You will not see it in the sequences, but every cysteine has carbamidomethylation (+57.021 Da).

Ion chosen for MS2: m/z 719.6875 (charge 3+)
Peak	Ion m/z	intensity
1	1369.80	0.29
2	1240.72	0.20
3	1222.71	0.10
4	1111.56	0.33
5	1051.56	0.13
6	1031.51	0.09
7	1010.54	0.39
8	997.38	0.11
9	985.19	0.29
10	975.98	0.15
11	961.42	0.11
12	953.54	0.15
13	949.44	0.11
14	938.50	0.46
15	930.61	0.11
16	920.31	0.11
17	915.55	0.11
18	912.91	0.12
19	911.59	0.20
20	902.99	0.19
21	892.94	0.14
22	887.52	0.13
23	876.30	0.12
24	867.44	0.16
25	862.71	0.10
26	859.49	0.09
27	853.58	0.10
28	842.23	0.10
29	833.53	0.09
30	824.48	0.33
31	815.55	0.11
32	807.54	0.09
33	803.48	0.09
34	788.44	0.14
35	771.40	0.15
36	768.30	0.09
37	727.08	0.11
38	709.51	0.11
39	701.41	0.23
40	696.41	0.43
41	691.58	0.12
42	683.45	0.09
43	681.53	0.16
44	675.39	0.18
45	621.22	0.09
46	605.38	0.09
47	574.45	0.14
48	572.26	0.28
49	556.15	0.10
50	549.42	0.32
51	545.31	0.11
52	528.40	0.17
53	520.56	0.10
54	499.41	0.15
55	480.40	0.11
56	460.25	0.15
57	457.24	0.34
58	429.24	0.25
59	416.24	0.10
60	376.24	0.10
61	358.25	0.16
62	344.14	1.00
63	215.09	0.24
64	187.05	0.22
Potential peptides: {"DVEIAFIEETGEQFGFGLR": 0.99}
Molecular formula: C98H145N23O32
Mass error: -0.9 ppm
Intensity explained: 47%
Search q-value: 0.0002
Measured neutral mass: 2156.041 Da
Residues the ladder does not order: D1-V2, F16-R19
Annotation:
187.05 a2
215.09 b2
344.14 b3
429.24 a4
457.24 b4
528.40 b5
549.42 y5
574.45 b10++
675.39 b6
696.41 y6
788.44 b7
815.55 y14++
824.48 y7
833.53 b15++
953.54 y8
1010.54 y9
1111.56 y10
1240.72 y11
1369.80 y12

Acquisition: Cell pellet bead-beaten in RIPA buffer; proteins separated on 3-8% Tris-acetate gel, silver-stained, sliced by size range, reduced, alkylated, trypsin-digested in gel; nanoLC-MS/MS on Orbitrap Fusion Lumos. The sample: run type: fraction series; organism: Candidatus Nanohaloarchaeum antarcticus with Halorubrum lacusprofundi (enrichment co-culture); material: cells (whole cell protein extract); extract: SDS-PAGE gel slice, in-gel trypsin digest; fraction: gel slice 52-95 kDa. Protease for the digest: trypsin. Which instrument? Orbitrap Fusion Lumos. The fragment scans are low resolution (about ±0.5 m/z).